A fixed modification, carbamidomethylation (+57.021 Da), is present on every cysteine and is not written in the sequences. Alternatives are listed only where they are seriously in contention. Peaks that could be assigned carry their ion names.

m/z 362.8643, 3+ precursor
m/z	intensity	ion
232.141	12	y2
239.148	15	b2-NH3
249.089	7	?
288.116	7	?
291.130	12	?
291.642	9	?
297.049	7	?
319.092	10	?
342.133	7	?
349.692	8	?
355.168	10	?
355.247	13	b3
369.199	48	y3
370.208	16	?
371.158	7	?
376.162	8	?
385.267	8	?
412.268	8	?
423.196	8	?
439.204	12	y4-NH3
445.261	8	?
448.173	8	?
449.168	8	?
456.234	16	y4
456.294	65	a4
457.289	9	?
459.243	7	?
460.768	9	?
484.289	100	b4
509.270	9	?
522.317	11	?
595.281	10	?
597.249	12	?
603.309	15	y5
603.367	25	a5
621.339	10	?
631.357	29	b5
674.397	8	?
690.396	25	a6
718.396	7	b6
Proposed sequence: VRVEFSHGR
Match probability: 0.99
Other contenders: -
PTMs: none
Bond coverage: 5 of 8
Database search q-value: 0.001
Observed mass: 1085.571 Da

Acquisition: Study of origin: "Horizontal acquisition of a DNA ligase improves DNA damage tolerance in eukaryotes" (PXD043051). Sampled organism(s): Adineta vaga. The digestion used trypsin. What were the spectra measured on? timsTOF Pro.